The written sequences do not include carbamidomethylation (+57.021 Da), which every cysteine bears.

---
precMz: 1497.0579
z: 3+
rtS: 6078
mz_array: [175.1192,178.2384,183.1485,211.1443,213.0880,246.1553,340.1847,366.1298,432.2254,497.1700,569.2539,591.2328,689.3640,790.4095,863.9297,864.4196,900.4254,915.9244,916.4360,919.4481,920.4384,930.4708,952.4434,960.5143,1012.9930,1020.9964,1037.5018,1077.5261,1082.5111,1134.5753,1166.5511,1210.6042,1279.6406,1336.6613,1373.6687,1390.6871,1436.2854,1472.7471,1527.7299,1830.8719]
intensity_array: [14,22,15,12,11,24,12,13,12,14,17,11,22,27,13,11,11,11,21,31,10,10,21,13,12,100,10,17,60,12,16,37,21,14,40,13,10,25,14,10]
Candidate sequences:
1. GFDPSSPVLHELTFQAMSYDLLPIENDVYKYETSGIGEAR [strong, 90%]
Formula: C202H302N48O66S
Calculated mass: 4488.1471 Da
Source protein: Syntaxin-binding protein 1 (Stxbp1, O08599)
Species: Mus musculus
Order not fixed by the main ion series: G1-D3, P4-S6, P7-H10, T13-F14, Q15-A16, M17-L21, P23-I24, E25-D27, S34-I36, G37-E38
Fragment annotation: 175.12 = y1; 183.15 = int LP-CO; 211.14 = int LP; 213.09 = int DP; 246.16 = y2; 340.18 = int PIE; 366.13 = int SYD; 432.23 = y4; 497.17 = int MSYD; 569.25 = int PIEND; 591.23 = b6; 689.36 = y7; 790.41 = y8; 863.93 = b16^2; 915.92 = y16^2; 919.45 = y9; 920.44 = b17-H2O^2; 1021.00 = y18^2; 1037.50 = b10; 1077.53 = y19^2; 1082.51 = y10; 1166.55 = b11; 1210.60 = y11; 1279.64 = b12; 1373.67 = y12; 1390.69 = y37^3; 1472.75 = y13; 1527.73 = b14; 1830.87 = y16

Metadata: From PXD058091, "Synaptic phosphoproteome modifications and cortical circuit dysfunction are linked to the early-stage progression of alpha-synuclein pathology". Sample species: Mus musculus. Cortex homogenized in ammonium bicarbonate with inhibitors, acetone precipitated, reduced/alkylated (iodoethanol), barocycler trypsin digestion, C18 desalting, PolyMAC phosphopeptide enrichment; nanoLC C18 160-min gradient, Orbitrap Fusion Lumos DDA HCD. Sample conditions: strain: C57; material: sensorimotor cortex homogenate; treatment: alpha-synuclein preformed fibrils; time: 3 months post-injection; extract: phosphopeptide enrichment (PolyMAC). Proteolysis was carried out with trypsin. Mass spectrometer Orbitrap Fusion Lumos, fragmentation HCD.